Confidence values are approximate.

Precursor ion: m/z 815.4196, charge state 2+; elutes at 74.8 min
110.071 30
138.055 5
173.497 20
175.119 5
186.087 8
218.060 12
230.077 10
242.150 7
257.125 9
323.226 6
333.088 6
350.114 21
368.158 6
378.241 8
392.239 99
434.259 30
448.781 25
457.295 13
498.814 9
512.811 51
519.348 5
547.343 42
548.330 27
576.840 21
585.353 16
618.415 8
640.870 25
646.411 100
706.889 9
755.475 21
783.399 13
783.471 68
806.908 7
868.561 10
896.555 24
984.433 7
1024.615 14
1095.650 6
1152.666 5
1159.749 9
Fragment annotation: {"immonium H": 110.071, "GQ internal": 186.087, "C(cam)G internal": 218.060, "IQ internal": 242.150, "QAG internal": 257.125, "y3-NH3": 333.088, "y3": 350.114, "b1": 434.259, "b6++": 512.811, "a2": 519.348, "b2": 547.343, "b7++": 548.330, "b8++": 576.840, "a3": 618.415, "b9++": 640.870, "b3": 646.411, "a4": 755.475, "b4": 783.471, "precursor-NH3++": 806.908, "a5": 868.561, "b5": 896.555, "y9": 984.433, "b6": 1024.615, "b7": 1095.650, "b8": 1152.666}
Interpretation: (tmtpro)-EIVHIQAGQC(cam)GN (50%) or (tmtpro)-EIVHLQAGQC(cam)GN (50%)
Measured neutral mass: 1628.825 Da

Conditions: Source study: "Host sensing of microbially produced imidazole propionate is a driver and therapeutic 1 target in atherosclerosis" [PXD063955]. organism=Mus musculus. For digestion, trypsin was used. These are HCD spectra acquired on Orbitrap Fusion.